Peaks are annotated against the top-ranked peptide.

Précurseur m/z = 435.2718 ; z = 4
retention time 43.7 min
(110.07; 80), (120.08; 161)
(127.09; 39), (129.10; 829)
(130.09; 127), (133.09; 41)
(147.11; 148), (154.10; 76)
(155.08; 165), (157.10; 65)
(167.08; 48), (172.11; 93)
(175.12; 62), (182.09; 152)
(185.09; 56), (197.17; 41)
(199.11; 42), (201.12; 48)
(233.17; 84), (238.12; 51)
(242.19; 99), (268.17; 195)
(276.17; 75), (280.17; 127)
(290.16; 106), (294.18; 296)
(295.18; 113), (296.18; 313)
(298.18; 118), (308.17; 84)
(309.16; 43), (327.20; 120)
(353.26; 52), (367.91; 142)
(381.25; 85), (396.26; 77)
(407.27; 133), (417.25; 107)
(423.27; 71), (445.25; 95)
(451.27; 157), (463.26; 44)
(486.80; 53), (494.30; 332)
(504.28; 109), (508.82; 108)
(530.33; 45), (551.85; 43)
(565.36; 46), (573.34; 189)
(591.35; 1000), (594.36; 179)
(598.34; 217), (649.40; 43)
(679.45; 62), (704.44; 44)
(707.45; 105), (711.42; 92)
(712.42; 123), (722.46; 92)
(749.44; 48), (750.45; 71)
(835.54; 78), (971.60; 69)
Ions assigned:
m/z 147.11: y1
m/z 294.18: y2
m/z 407.27: y3
m/z 494.30: y4
m/z 591.35: y5
m/z 296.18: y5^2+
m/z 704.44: y6
m/z 971.60: y9
m/z 649.40: y12^2+
m/z 129.10: y1-18
m/z 130.09: y1-17
m/z 276.17: y2-18
m/z 573.34: y5-18
m/z 182.09: b2-18
m/z 295.18: b3-18
m/z 423.27: b4-18
m/z 750.45: b7-17
m/z 508.82: b10-18^2+
m/z 565.36: b11-18^2+
m/z 172.11: a2
m/z 127.09: internal PG-28
m/z 155.08: internal PG
m/z 157.10: internal PS-28
m/z 167.08: internal PS-18
m/z 185.09: internal PS
m/z 199.11: internal PT
m/z 201.12: internal SL
m/z 242.19: internal LK
m/z 268.17: internal PGL
m/z 280.17: internal LPS-18
m/z 298.18: internal LPS
m/z 327.20: internal KPT
m/z 381.25: internal PGLL
m/z 396.26: internal KPGL
m/z 445.25: internal PSLF
m/z 594.36: internal PTKPGL
m/z 120.08: immonium F
Candidate sequences: {"QALKPTKPGLLPSLFK": "99%"}
Modified residues: none | Precursor error: +1.6 ppm | Cleavages seen: 8 of 15 | From protein: Protein Z-dependent protease inhibitor (SERPINA10, Q9UK55)

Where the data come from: The sample was sourced from Homo sapiens. Precursor fragmentation: HCD.